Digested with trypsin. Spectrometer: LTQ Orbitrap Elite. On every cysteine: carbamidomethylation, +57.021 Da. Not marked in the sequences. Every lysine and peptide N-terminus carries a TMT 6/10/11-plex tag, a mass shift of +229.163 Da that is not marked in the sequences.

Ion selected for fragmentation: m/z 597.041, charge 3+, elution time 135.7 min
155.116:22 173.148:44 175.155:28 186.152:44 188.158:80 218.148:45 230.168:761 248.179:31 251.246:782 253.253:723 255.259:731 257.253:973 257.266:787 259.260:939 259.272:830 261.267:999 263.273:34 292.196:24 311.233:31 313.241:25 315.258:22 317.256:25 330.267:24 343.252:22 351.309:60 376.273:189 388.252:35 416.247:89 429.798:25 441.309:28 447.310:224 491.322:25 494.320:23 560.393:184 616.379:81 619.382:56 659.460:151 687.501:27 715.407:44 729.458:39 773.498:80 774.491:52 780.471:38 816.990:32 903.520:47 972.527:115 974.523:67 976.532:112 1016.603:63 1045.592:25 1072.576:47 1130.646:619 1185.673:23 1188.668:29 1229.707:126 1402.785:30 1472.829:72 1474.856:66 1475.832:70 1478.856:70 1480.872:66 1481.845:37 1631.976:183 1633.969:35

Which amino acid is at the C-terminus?
It is lysine (K).

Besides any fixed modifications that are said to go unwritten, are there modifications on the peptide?
No, there is none to report.

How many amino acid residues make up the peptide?
Residues: 9.

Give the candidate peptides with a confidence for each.
WKLEDVLAK
P(correct): 99%

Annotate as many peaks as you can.
230.168 tag ion | 1130.646 b5 | 447.310 y2 | 376.273 y1 | 560.393 y3 | 659.460 y4 | 1229.707 b6 | 416.247 b1 | 773.498 b2 | 1016.603 y7 | 774.491 y5 | 903.520 y6 | 388.252 a1